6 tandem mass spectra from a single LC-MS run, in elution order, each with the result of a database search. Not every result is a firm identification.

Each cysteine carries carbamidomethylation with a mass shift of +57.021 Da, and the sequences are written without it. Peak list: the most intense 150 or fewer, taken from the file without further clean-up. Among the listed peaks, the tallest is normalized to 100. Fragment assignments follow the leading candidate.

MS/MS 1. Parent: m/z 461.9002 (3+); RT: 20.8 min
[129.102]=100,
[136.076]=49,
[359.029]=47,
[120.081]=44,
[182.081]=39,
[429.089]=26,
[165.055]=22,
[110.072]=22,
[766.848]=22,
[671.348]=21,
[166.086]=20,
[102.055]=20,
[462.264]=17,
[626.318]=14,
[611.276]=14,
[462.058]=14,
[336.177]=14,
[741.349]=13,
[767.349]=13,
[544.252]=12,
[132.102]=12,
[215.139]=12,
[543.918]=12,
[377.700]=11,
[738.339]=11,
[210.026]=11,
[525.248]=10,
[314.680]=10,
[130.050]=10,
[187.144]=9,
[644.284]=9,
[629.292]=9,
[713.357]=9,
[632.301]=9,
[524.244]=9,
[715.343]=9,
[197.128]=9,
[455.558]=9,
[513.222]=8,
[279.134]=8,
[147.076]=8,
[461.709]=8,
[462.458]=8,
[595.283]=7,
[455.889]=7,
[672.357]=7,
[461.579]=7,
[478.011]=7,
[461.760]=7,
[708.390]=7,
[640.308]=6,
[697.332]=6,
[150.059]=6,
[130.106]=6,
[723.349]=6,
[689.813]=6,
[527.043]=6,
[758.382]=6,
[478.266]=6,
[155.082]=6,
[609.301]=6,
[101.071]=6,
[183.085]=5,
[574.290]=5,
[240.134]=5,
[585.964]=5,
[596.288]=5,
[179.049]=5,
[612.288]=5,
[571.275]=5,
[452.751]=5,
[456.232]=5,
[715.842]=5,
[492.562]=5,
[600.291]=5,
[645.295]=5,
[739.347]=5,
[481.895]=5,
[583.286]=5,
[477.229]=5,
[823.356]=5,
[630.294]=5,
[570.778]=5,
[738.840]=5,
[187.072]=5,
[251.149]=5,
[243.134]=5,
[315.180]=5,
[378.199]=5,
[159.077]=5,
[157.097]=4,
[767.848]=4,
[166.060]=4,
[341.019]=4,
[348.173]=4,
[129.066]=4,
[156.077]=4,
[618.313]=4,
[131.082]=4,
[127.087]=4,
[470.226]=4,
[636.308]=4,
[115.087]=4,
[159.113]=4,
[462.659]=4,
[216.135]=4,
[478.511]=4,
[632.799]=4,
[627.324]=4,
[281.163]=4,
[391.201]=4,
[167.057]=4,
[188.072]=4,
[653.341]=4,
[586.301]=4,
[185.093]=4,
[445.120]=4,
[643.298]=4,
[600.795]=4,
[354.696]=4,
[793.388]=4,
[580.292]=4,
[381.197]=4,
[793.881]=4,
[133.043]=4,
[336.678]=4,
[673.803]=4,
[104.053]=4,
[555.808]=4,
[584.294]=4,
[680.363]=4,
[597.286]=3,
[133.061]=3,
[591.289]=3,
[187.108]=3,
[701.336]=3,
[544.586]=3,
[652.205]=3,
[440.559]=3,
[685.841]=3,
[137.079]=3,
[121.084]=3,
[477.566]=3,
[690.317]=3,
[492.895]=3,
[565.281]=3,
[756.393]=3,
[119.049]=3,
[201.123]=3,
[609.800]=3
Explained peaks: 101.071: imm. Q, 102.055: imm. E, 129.066: y1-18, 130.050: y1-17, 147.076: y1, 279.134: y5-17^2+, 336.177: y6^2+, 336.678: y6^2+ isotope, 348.173: b7-18^2+, 456.232: p-17^3+, 470.226: b9^2+, 513.222: b5, 570.778: y11-18^2+, 571.275: y11-18^2+ isotope, 574.290: y5, 609.301: b6-17, 626.318: b6, 627.324: b6 isotope, 653.341: y6-18, 671.348: y6, 672.357: y6 isotope, 713.357: b7, 741.349: y7-17, 758.382: y7, 793.388: b8-17
Leading candidate: KPDDGISPERAAQ (0.90)
Theoretical neutral mass: 1382.6790 Da; Backbone bonds with an ion: 6 of 12; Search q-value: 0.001; Organism: Homo sapiens; Measured neutral mass: 1382.679 Da

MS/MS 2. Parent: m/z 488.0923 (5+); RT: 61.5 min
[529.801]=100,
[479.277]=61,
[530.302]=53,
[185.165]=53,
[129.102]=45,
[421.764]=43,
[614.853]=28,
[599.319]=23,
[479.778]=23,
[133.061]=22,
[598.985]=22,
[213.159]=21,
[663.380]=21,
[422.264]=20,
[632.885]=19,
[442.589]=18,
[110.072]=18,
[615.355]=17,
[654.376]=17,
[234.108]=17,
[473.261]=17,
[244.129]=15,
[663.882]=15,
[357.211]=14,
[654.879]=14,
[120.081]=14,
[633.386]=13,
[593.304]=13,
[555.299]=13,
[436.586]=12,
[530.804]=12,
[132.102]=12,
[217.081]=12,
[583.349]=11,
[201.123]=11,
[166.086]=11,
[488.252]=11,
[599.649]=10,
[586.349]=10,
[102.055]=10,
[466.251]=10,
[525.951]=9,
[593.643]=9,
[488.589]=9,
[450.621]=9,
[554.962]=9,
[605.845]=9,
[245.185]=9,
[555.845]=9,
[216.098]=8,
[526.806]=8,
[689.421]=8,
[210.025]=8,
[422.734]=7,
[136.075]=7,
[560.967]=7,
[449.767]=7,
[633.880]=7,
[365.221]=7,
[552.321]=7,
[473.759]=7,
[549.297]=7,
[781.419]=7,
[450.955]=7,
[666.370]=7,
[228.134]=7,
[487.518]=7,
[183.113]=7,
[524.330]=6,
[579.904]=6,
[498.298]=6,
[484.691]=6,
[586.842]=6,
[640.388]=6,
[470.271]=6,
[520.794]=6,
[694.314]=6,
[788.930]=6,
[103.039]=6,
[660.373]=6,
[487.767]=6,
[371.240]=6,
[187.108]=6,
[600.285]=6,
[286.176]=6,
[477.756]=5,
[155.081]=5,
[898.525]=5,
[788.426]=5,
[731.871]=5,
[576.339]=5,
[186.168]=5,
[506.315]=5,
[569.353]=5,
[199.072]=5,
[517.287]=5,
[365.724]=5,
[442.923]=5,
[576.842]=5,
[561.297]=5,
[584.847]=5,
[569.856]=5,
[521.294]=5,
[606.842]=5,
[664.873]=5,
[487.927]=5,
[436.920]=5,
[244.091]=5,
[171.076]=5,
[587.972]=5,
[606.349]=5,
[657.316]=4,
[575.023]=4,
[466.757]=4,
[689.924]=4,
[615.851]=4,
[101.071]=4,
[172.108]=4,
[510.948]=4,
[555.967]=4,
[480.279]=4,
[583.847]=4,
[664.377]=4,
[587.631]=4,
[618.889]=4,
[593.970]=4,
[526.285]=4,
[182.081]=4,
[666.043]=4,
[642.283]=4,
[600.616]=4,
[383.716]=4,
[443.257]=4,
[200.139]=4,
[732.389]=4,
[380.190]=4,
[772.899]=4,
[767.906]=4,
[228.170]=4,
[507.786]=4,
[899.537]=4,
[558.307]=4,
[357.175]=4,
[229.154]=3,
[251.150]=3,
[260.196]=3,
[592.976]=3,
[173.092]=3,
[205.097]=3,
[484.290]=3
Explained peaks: 102.055: imm. E, 132.102: y1, 155.081: int PG, 183.113: int TV-18, 185.165: a2, 186.168: a2 isotope, 199.072: int TD-18, 201.123: int TV, 213.159: b2, 217.081: int TD, 228.170: int VK, 244.129: int KD, 357.211: int KDI, 371.240: y6^2+, 421.764: y7^2+, 422.264: y7^2+ isotope, 442.589: y12^3+, 442.923: y12^3+ isotope, 443.257: int KKGE, 470.271: y8-18^2+, 479.277: y8^2+, 479.778: y8^2+ isotope, 480.279: y8^2+ 2nd isotope, 484.290: p-18^5+, 520.794: y9-18^2+, 521.294: y9-18^2+ isotope, 524.330: y4-17, 529.801: y9^2+, 530.302: y9^2+ isotope, 530.804: y9^2+ 2nd isotope, 555.845: b10^2+, 586.349: y10^2+, 605.845: y11-18^2+, 606.349: y11-18^2+ isotope, 614.853: y11^2+, 615.355: y11^2+ isotope, 615.851: y11^2+ 2nd isotope, 632.885: b12^2+, 633.386: b12^2+ isotope, 654.376: y12-18^2+, 654.879: y12-18^2+ isotope, 663.380: y12^2+, 663.882: y12^2+ isotope, 666.043: y18^3+, 689.421: b13^2+, 689.924: b13^2+ isotope
Leading candidate: VIVKKGEKDIPGLTDTTVPRRL via the M+1 peak (0.99)
Theoretical neutral mass: 2434.4271 Da; Backbone bonds with an ion: 10 of 21; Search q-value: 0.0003; Organism: Homo sapiens; Measured neutral mass: 2435.425 Da (M+1 peak)

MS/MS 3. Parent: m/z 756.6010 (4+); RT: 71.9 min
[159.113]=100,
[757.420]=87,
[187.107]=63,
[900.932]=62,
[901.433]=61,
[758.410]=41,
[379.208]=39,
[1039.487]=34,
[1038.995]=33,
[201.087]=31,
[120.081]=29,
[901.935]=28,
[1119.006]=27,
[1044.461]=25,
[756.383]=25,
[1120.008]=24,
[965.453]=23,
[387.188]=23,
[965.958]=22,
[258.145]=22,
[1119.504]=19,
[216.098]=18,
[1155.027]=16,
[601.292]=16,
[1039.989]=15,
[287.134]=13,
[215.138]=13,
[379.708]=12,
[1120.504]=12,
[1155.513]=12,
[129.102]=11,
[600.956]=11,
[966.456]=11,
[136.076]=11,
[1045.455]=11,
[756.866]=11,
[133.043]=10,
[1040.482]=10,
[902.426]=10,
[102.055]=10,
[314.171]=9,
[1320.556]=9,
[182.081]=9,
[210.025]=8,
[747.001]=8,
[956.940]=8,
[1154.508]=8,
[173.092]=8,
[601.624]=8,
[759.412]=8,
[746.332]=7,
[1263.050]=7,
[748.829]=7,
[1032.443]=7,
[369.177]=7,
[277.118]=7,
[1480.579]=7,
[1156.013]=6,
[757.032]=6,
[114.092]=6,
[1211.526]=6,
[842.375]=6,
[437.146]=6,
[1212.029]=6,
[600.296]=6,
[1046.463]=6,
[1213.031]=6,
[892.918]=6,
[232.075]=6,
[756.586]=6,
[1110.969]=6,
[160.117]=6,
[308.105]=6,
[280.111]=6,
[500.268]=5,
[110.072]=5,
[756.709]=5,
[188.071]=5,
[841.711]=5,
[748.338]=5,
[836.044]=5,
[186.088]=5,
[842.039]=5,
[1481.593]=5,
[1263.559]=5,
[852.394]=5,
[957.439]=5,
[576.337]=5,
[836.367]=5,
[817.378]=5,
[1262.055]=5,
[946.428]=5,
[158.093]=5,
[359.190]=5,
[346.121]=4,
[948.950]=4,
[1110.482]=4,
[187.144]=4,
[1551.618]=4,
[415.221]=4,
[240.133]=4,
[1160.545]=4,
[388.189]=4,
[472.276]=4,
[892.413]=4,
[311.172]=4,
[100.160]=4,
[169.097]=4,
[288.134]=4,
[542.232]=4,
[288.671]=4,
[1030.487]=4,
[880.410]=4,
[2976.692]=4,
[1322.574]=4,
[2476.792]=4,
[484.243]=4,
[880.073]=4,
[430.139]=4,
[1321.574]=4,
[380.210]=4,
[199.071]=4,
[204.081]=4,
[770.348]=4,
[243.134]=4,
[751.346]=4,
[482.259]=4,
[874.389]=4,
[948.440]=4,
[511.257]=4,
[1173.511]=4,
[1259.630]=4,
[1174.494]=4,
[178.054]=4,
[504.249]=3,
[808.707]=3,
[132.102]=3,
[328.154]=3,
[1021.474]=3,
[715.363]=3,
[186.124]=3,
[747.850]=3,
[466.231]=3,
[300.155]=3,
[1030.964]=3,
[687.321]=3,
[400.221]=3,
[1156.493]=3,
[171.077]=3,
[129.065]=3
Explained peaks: 102.055: imm. E, 110.072: imm. H, 120.081: imm. F, 133.043: imm. C(cam), 136.076: imm. Y, 158.093: int NA-28, 159.113: a2, 160.117: a2 isotope, 169.097: b2-18, 173.092: int AE-28, 182.081: y1, 186.088: int NA, 186.124: int GK, 187.107: b2, 187.144: int IT-28, 201.087: int AE, 204.081: int AC-28, 215.138: int IT, 216.098: int TN, 232.075: int AC, 240.133: b3-18, 243.134: int EI, 258.145: b3, 277.118: int FE, 280.111: int CF-28, 287.134: int TNA, 300.155: int VAE, 308.105: int CF, 314.171: int AEI, 359.190: a4, 369.177: b4-18, 379.208: y6^2+, 379.708: y6^2+ isotope, 380.210: y6^2+ 2nd isotope, 387.188: b4, 388.189: b4 isotope, 400.221: int ITNA, 415.221: int AEIT, 437.146: int CFE, 472.276: a5, 482.259: b5-18, 500.268: b5, 504.249: y4, 576.337: int PRHGK, 600.956: y15^3+, 601.292: y15^3+ isotope, 601.624: y15^3+ 2nd isotope, 687.321: y11-17^2+, 715.363: b7, 746.332: y18^3+, 751.346: y12-17^2+, 841.711: y21^3+, 842.039: y21^3+ isotope, 842.375: y21^3+ 2nd isotope, 852.394: y14^2+, 892.413: y15-17^2+, 892.918: y15-17^2+ isotope, 900.932: y15^2+, 901.433: y15^2+ isotope, 901.935: y15^2+ 2nd isotope, 946.428: b9, 956.940: y16-17^2+, 957.439: y16-17^2+ isotope, 965.453: y16^2+, 965.958: y16^2+ isotope, 966.456: y16^2+ 2nd isotope, 1030.487: y17-17^2+, 1038.995: y17^2+, 1110.482: y18-17^2+, 1119.006: y18^2+, 1119.504: y18^2+ isotope, 1120.008: y18^2+ 2nd isotope, 1120.504: y18^2+ 3rd isotope, 1154.508: y19^2+, 1160.545: y9, 1173.511: b21-17^2+, 1211.526: y20^2+, 1212.029: y20^2+ isotope, 1259.630: y10, 1262.055: y21^2+
Leading candidate: SVAEITNACFEPANQMVKCDPRHGKY via the M+1 peak (0.80); or SVAEITN(deam)ACFEPANQMVKCDPRHGKY (0.10)
Measured neutral mass: 3022.375 Da (M+1 peak)

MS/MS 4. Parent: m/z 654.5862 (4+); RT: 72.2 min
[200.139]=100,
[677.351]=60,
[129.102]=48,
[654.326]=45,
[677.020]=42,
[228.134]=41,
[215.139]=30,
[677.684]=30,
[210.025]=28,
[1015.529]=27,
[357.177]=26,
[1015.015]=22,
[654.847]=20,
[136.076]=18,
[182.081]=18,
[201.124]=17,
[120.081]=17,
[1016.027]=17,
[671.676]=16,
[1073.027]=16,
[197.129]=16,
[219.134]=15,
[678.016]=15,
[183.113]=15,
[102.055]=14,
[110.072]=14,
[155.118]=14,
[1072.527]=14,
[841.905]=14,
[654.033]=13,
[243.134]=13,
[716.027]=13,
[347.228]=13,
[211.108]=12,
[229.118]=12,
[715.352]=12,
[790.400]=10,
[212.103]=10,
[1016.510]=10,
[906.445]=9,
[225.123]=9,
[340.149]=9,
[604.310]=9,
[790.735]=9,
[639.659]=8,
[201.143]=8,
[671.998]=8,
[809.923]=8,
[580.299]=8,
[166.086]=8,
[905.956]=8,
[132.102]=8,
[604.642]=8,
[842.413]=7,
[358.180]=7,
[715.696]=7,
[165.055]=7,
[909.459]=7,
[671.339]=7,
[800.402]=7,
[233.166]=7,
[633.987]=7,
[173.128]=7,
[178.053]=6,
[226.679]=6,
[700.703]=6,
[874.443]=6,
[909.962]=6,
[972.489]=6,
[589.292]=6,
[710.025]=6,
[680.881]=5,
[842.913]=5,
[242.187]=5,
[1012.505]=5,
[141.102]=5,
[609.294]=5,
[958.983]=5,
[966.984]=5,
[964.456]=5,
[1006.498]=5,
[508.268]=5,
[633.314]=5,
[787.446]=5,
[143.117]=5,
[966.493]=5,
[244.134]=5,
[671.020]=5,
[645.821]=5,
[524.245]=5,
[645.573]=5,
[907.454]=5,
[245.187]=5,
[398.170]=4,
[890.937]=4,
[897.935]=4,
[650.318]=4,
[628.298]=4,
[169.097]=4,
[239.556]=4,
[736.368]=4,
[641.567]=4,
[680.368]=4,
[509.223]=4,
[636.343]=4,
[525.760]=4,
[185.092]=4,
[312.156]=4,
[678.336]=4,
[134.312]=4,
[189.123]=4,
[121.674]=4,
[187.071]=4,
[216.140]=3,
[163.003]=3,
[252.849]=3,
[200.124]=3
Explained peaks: 102.055: imm. E, 132.102: y1, 200.139: a2, 201.124: y2-18, 201.143: a2 isotope, 211.108: b2-17, 219.134: y2, 228.134: b2, 340.149: b3-17, 347.228: y3, 357.177: b3, 358.180: b3 isotope, 677.020: y17^3+, 677.351: y17^3+ isotope, 677.684: y17^3+ 2nd isotope, 678.016: y17^3+ 3rd isotope, 680.368: y11^2+, 715.352: y18^3+, 809.923: y13^2+, 909.459: y15^2+, 909.962: y15^2+ isotope, 966.493: y16^2+, 1006.498: y17-17^2+, 1015.015: y17^2+, 1072.527: y18^2+, 1073.027: y18^2+ isotope
Leading candidate: NLEIDPNAQCVKQEEKEQIKSL via the M+2 peak (0.99)
Theoretical neutral mass: 2612.3116 Da; Backbone bonds with an ion: 11 of 21; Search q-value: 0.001; Measured neutral mass: 2614.316 Da (M+2 peak)

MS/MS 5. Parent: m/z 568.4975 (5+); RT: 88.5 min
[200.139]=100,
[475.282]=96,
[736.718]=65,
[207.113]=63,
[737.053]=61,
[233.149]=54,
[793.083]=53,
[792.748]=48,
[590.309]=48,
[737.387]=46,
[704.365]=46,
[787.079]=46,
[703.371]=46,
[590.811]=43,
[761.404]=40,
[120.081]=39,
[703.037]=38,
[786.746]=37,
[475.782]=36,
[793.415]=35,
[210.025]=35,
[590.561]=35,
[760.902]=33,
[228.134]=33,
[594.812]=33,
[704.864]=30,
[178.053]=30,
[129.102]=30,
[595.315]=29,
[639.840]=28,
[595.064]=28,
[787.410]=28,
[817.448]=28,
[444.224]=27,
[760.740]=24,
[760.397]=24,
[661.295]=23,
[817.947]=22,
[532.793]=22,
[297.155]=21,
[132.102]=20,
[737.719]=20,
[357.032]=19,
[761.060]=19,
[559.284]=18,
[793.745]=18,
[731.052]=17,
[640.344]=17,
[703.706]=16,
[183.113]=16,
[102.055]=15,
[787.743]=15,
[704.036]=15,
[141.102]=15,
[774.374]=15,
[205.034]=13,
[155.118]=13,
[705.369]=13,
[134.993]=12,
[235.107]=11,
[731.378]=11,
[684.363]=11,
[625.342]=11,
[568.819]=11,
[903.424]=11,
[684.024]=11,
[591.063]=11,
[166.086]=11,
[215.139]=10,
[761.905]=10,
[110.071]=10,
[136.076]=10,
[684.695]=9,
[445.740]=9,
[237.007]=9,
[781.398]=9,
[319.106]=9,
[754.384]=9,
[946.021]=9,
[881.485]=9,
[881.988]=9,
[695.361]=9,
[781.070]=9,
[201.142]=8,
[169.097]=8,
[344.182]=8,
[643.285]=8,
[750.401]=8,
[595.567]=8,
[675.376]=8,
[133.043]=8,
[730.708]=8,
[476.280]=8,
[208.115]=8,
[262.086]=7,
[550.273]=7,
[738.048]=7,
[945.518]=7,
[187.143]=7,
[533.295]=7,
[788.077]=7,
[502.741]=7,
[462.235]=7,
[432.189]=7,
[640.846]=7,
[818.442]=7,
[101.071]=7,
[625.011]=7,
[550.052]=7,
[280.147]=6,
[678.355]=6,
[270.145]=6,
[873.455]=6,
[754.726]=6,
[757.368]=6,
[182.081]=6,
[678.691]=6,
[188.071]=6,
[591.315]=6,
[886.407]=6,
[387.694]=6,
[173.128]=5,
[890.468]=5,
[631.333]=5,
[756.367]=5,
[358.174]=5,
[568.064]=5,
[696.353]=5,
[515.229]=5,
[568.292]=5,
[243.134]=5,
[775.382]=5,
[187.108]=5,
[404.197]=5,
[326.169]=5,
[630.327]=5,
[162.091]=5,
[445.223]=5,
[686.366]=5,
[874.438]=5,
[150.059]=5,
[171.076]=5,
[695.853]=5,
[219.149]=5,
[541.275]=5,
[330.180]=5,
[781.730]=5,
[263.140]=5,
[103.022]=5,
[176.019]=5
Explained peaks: 101.071: imm. Q, 102.055: imm. E, 120.081: imm. F, 133.043: imm. C(cam), 141.102: int PA-28, 166.086: y1, 169.097: int PA, 200.139: a2, 201.142: a2 isotope, 207.113: int SF-28, 208.115: int SF-28 isotope, 215.139: int IE-28, 228.134: b2, 235.107: int SF, 243.134: int IE, 270.145: int PAT, 297.155: b3-18, 319.106: int TGC, 444.224: b4-18, 462.235: b4, 475.282: y7^2+, 475.782: y7^2+ isotope, 476.280: y7^2+ 2nd isotope, 532.793: y8^2+, 533.295: y8^2+ isotope, 541.275: b5-18, 559.284: b5, 590.309: y9^2+, 590.811: y9^2+ isotope, 591.315: y9^2+ 2nd isotope, 630.327: b6, 631.333: y10-17^2+, 639.840: y10^2+, 640.344: y10^2+ isotope, 640.846: y10^2+ 2nd isotope, 684.024: y16^3+, 684.363: y16^3+ isotope, 684.695: y16^3+ 2nd isotope, 695.361: y11-18^2+, 695.853: y11-17^2+, 696.353: y11-17^2+ isotope, 703.037: y17^3+, 703.371: y17^3+ isotope, 703.706: y17^3+ 2nd isotope, 704.036: y17^3+ 3rd isotope, 704.365: y11^2+, 704.864: y11^2+ isotope, 705.369: y11^2+ 2nd isotope, 736.718: y18^3+, 737.053: y18^3+ isotope, 737.387: y18^3+ 2nd isotope, 737.719: y18^3+ 3rd isotope, 760.397: y19^3+, 760.902: y12^2+, 761.404: y12^2+ isotope, 761.905: y12^2+ 2nd isotope, 792.748: y20^3+, 793.083: y20^3+ isotope, 793.415: y20^3+ 2nd isotope, 793.745: y20^3+ 3rd isotope, 817.448: y13^2+, 817.947: y13^2+ isotope, 818.442: y13^2+ 2nd isotope, 881.485: y14^2+, 881.988: y14^2+ isotope, 945.518: y15^2+, 946.021: y15^2+ isotope
Leading candidate: NISFPATGCQKLIEVDDERKLRTF via the M+1 peak (0.98)
Theoretical neutral mass: 2836.4542 Da; Backbone bonds with an ion: 16 of 23; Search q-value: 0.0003; Organism: Homo sapiens; Measured neutral mass: 2837.451 Da (M+1 peak)

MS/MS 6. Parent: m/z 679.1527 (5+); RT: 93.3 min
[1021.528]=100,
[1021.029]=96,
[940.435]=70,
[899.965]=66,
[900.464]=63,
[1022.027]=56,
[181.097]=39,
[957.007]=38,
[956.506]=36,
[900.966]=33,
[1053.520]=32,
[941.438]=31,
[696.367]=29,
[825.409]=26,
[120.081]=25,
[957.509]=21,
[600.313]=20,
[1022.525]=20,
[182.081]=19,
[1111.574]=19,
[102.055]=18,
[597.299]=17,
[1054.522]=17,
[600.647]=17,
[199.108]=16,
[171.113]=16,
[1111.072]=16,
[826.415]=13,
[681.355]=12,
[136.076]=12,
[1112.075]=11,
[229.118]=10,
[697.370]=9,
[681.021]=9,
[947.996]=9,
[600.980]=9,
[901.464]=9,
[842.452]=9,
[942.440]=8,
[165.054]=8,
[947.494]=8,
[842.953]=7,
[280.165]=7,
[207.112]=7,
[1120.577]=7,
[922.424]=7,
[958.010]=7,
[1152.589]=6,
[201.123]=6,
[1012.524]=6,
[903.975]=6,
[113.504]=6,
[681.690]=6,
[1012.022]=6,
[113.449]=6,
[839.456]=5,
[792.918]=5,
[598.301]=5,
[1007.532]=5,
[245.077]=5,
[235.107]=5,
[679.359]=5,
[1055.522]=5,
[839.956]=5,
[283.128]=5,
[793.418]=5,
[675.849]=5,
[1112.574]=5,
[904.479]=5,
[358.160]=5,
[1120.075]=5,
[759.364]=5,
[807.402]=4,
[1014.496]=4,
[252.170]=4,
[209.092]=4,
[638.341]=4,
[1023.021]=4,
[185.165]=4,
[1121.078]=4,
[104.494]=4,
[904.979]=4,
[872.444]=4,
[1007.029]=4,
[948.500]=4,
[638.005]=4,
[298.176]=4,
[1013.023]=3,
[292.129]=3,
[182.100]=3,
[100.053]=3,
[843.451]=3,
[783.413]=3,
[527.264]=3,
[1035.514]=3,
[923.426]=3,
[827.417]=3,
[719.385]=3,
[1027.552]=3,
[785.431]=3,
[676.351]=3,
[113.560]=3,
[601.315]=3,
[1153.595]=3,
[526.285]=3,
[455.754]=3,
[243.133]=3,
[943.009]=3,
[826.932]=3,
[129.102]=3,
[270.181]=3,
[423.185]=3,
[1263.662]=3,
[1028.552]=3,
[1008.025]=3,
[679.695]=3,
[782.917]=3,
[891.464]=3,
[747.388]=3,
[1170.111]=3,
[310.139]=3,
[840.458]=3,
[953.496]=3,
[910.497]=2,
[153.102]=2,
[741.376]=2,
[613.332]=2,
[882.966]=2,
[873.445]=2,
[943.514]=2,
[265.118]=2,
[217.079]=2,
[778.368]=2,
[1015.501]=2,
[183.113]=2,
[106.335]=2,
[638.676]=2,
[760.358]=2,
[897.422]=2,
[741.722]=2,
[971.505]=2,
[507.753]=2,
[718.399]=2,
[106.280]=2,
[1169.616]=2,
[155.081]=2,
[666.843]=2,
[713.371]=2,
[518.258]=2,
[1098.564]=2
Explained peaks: 102.055: imm. E, 120.081: imm. F, 136.076: imm. Y, 171.113: int AV, 181.097: int PT-18, 182.081: y1, 182.100: int PT-18 isotope, 183.113: int TV-18, 199.108: int PT, 201.123: int TV, 207.112: a2, 229.118: int DL, 235.107: b2, 243.133: int LE, 245.077: int DE, 265.118: y2-18, 280.165: int PTV-18, 283.128: y2, 298.176: int PTV, 358.160: int DLE, 423.185: y4-18, 507.753: b10^2+, 518.258: y9-18^2+, 526.285: int PTVID, 527.264: y9^2+, 597.299: y5, 598.301: y5 isotope, 600.313: b17^3+, 600.647: b17^3+ isotope, 600.980: b17^3+ 2nd isotope, 601.315: b17^3+ 3rd isotope, 638.005: b18^3+, 638.341: b18^3+ isotope, 638.676: b18^3+ 2nd isotope, 666.843: y12-18^2+, 675.849: y12^2+, 676.351: y12^2+ isotope, 681.021: b19^3+, 681.355: b19^3+ isotope, 681.690: b19^3+ 2nd isotope, 696.367: y6, 697.370: y6 isotope, 713.371: b20^3+, 719.385: b14^2+, 760.358: b8-18, 778.368: b8, 792.918: b15^2+, 793.418: b15^2+ isotope, 807.402: y7-18, 825.409: y7, 826.415: y7 isotope, 827.417: y7 2nd isotope, 842.452: b16^2+, 842.953: b16^2+ isotope, 843.451: b16^2+ 2nd isotope, 897.422: b9-18, 899.965: b17^2+, 900.464: b17^2+ isotope, 900.966: b17^2+ 2nd isotope, 901.464: b17^2+ 3rd isotope, 922.424: y8-18, 923.426: y8-18 isotope, 940.435: y8, 941.438: y8 isotope, 942.440: y8 2nd isotope, 947.494: b18-18^2+, 947.996: b18-18^2+ isotope, 948.500: b18-18^2+ 2nd isotope, 956.506: b18^2+, 957.007: b18^2+ isotope, 957.509: b18^2+ 2nd isotope, 958.010: b18^2+ 3rd isotope, 1012.022: b19-18^2+, 1012.524: b19-18^2+ isotope, 1013.023: b19-18^2+ 2nd isotope, 1014.496: b10, 1015.501: b10 isotope, 1021.029: b19^2+, 1021.528: b19^2+ isotope, 1022.027: b19^2+ 2nd isotope, 1022.525: b19^2+ 3rd isotope, 1035.514: y9-18, 1053.520: y9, 1054.522: y9 isotope, 1055.522: y9 2nd isotope, 1111.072: b21-18^2+, 1111.574: b21-18^2+ isotope, 1112.075: b21-18^2+ 2nd isotope, 1112.574: b21-18^2+ 3rd isotope, 1120.075: b21^2+, 1120.577: b21^2+ isotope, 1121.078: b21^2+ 2nd isotope, 1152.589: y10, 1153.595: y10 isotope, 1169.616: b22^2+, 1170.111: b22^2+ isotope
Leading candidate: FSETGAGKHVPRAVFVDLEPTVIDEVRTGTY via the M+1 peak (0.99)
Theoretical neutral mass: 3389.7256 Da; Backbone bonds with an ion: 18 of 30; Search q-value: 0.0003; Measured neutral mass: 3390.727 Da (M+1 peak)

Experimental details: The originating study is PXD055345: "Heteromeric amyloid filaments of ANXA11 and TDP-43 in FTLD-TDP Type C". Material from Homo sapiens was analysed. Conditions of this sample: material: prefrontal cortex, sarkosyl-insoluble filament extract; clinical group: FTLD-TDP type C; extract: sarkosyl-insoluble, chymotrypsin digest; fraction: 1. The digesting enzyme was chymotrypsin. MS/MS on Q Exactive Plus, fragmentation by HCD.